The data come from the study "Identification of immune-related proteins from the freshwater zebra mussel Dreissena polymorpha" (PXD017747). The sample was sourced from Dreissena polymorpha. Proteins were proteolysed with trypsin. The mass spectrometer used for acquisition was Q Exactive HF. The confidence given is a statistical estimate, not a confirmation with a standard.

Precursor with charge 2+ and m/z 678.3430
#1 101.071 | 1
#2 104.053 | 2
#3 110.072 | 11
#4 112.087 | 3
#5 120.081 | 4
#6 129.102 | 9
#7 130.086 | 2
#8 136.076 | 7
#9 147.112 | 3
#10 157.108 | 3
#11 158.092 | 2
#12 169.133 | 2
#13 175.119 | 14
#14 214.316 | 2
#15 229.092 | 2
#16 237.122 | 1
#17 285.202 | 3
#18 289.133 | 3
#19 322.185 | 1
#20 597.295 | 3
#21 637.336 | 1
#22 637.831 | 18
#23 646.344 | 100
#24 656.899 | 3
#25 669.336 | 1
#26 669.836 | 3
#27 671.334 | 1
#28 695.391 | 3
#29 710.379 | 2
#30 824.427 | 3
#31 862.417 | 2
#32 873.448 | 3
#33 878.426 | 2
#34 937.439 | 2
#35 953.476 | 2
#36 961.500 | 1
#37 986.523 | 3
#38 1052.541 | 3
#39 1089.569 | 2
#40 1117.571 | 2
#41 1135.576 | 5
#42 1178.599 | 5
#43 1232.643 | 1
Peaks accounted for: 175.12 is y1+ +R, 695.39 is y5+, 824.43 is y6+ +E, 953.48 is y7+ +E, 1052.54 is y8+ +V, 937.44 is b7+, 157.11 is y1-H2O+, 158.09 is y1-NH3+, 289.13 is y2-NH3+, 1135.58 is y9-CH4SO+, 597.30 is b5-CH4SO+, 710.38 is b6-CH4SO+, 873.45 is b7-CH4SO+, 986.52 is b8-CH4SO+, 1117.57 is b9-CH4SO+, 646.34 is p-CH4SO++, 669.34 is p-H2O++, 669.84 is p-NH3++, 104.05 is immonium M, 112.09 is immonium R-NH3, 136.08 is immonium Y
ID: RM(+15.99)VEEIYLMR (confidence 0.99)
PTMs: oxidation on M2; Formula: C58H98N16O17S2; Calculated mass: 1354.6737 Da; Mass error: -1.7 ppm; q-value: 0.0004; Observed mass: 1354.671 Da; Order not fixed by the main ion series: R1-M2, I6-Y7, L8-M9